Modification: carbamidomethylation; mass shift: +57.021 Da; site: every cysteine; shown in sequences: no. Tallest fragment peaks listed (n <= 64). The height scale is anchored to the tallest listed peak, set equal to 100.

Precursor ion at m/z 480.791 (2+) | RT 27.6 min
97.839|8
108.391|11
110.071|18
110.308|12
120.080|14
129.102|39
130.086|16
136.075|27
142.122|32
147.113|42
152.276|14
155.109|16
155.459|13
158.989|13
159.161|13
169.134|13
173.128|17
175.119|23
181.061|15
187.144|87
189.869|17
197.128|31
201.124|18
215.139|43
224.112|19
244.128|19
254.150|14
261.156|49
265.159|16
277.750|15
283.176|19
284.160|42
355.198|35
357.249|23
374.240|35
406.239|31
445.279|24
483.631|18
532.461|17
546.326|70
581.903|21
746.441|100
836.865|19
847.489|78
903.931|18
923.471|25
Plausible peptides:
1. ITSLTALNK (confidence 0.99)
Monoisotopic mass: 959.5651 Da
Cleavages seen: 7 of 8
Source protein: VWFA domain-containing protein (Fjoh_2058, A5FI82)
Measured neutral mass: 959.567 Da
Residues whose order the peaks leave open: S3-L4
Identified fragments:
- y1-18, 129.10
- y1-17, 130.09
- y1, 147.11
- internal SL-28, 173.13
- a2, 187.14
- b2-18, 197.13
- internal SL, 201.12
- b2, 215.14
- y2-17, 244.13
- y2, 261.16
- b3-18, 284.16
- y3, 374.24
- y4, 445.28
- y5, 546.33
- y7, 746.44
- y8, 847.49

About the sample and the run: Source organism: Flavobacterium johnsoniae UW101. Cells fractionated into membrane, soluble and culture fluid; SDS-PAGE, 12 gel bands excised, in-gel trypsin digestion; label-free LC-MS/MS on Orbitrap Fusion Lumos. Sample conditions: strain: UW101; extract: SDS-PAGE gel bands, trypsin digest. The proteins underwent trypsin digestion. These spectra were measured on Orbitrap Fusion Lumos.